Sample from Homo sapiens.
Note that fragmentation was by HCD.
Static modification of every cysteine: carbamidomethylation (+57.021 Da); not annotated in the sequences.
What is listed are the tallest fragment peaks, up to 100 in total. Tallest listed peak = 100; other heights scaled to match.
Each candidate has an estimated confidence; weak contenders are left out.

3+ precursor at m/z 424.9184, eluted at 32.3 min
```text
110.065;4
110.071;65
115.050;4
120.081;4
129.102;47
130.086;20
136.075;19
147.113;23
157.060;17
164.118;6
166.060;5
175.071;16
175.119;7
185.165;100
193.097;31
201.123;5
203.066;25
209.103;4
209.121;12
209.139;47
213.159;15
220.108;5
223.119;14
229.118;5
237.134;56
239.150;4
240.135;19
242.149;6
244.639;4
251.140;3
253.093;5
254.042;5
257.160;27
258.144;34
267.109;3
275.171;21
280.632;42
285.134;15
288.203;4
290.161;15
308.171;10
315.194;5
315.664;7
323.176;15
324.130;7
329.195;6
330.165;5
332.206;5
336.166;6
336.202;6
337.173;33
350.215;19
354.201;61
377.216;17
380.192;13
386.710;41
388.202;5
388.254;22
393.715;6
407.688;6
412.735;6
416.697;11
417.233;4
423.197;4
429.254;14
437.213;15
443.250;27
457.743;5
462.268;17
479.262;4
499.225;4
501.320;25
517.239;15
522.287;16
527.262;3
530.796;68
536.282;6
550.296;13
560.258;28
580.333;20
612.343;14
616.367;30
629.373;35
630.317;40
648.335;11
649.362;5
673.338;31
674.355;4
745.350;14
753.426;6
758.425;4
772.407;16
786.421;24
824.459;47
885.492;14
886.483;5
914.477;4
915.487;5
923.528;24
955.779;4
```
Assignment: LVHVAHDLIQK
Confidence in the match: 0.99
Intensity explained: 51%; Bonds covered: 10 of 10; Taxon: Homo sapiens; Order not fixed by the main ion series: none
Marked peaks:
147.113 → y1
275.171 → y2
388.254 → y3
616.367 → y5
753.426 → y6
377.216 → y6^2+
824.459 → y7
412.735 → y7^2+
923.528 → y8
462.268 → y8^2+
530.796 → y9^2+
354.201 → y9^3+
580.333 → y10^2+
213.159 → b2
350.215 → b3
329.195 → b6^2+
772.407 → b7
386.710 → b7^2+
885.492 → b8
443.250 → b8^2+
129.102 → y1-H2O
130.086 → y1-NH3
257.160 → y2-H2O
258.144 → y2-NH3
522.287 → y9-NH3^2+
332.206 → b3-H2O
185.165 → a2
308.171 → int HVA
324.130 → int AHD
336.202 → int VHV
423.197 → int VAHD
437.213 → int AHDL
479.262 → int HDLI
110.071 → imm. H